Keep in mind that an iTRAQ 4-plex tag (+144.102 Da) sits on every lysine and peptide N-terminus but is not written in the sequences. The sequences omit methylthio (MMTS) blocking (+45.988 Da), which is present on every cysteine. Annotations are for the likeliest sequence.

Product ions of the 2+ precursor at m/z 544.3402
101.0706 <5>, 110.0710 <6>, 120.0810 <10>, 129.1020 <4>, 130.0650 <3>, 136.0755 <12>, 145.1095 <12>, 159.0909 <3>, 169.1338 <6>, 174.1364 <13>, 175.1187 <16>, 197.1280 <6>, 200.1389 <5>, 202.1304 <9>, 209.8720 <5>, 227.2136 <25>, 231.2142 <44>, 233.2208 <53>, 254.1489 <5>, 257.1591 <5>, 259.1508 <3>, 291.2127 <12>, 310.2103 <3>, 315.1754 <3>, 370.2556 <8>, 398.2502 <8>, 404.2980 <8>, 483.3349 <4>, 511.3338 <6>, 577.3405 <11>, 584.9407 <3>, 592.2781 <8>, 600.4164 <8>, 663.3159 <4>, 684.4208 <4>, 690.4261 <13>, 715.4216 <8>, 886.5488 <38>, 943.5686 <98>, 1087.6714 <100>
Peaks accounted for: imm. F (120.0810); cleaved tag (145.1095); a1 (174.1364); y1 (175.1187); b1 (202.1304); y2-NH3 (257.1591); int PVI (310.2103); a3 (370.2556); b3 (398.2502); b4 (511.3338); y5 (577.3405); y6 (690.4261); b6 (715.4216); y8 (886.5488); precursor (1087.6714)
Putative peptide: GPVIFGVVR
P(correct): 0.99
Runners-up: none close
Modified residues: only the fixed ones
Formula: C49[13C]3H86N13[15N]O11
Calculated monoisotopic mass: 1086.6671 Da
Mass error: -1.2 ppm
Share of listed intensity explained: 44%
Precursor neutral mass: 1086.666 Da
Order not shown by the fragments: P2-V3, F5-G6

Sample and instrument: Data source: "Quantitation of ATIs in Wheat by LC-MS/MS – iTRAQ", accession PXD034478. Species in the dataset: Triticum aestivum and Triticum turgidum subsp. durum. Recorded for this sample: material: wholemeal flour (grain); extract: total extractable protein (50% 1-propanol, Tris-HCl, DTT), tryptic peptides; itraq mix: control cultivar (114, 116) and ATI-silenced line (115, 117). Peptides were produced with trypsin as the protease. Data were collected on Q Exactive HF.